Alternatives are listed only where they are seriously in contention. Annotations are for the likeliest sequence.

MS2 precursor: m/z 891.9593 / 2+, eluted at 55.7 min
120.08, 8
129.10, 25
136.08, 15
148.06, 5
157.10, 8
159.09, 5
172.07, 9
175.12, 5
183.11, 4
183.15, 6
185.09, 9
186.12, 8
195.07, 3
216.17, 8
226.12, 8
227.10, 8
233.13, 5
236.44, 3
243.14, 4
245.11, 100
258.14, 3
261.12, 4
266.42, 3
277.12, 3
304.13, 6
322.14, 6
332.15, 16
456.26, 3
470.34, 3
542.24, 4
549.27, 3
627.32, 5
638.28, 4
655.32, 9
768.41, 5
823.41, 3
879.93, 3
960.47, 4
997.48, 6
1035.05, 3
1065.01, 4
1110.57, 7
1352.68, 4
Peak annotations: int VG-CO (129.10); y1 (148.06); int VG (157.10); W immonium (159.09); b2 (172.07); int SP (185.09); int GK (186.12); y2-H2O (227.10); y2 (245.11); y3 (332.15); b5 (456.26); y5-H2O (542.24); y6-H2O (655.32); y7-H2O (768.41); b10 (997.48); b11 (1110.57); b13 (1352.68)
Candidates, best first:
* GNVGKPWGSNIIEVSPE (high)
Modified residues: none
Chemical formula: C79H123N21O26
Matched intensity: 64%
Cleavages seen: 8 of 16
Measured neutral mass: 1781.904 Da
Cleavage: one end was not made by the enzyme
Order not shown by the fragments: G1-N2, V3-K5, P6-N10, I12-E13

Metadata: The sample: material: conidial surface peptides (trypsin shaving); medium: potato dextrose agar. The proteins had been digested by trypsin. Spectrometer: Q Exactive HF.